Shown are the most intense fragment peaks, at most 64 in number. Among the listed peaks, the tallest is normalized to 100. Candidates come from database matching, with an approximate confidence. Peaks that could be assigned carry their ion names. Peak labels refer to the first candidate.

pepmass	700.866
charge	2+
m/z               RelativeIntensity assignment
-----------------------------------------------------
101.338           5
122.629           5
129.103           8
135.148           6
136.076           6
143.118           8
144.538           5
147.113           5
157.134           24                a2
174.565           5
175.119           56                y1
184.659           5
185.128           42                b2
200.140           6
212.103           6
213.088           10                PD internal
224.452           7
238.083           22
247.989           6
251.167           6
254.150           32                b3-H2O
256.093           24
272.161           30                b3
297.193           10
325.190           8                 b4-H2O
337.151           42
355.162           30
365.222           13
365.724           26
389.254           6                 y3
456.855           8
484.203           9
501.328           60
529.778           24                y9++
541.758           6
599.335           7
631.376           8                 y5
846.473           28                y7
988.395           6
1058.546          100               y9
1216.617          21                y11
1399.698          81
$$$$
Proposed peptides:
1. IASAPDTNEITIR 90%
PTMs: none; Molecular formula: C59H101N17O22; Theoretical neutral mass: 1399.7307 Da; Bonds covered: 7 of 12; Precursor neutral mass: 1399.717 Da; Stretches of unproven order: I1-A2, P5-D6, T7-N8, E9-I10, T11-I12

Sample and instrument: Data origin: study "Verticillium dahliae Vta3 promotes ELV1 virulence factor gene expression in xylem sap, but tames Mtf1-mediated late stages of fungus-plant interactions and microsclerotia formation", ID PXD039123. The sample was taken from Verticillium dahliae JR2. Conditions of this sample: strain: JR2; material: mycelium; medium: potato dextrose medium; time: 5 days growth; extract: GFP-Trap pull-down eluate. The protein sample was treated with trypsin for digestion. The experiment used Q Exactive HF as its mass spectrometer. Processing: isotope clusters collapsed and converted to charge 1; other peaks left as measured.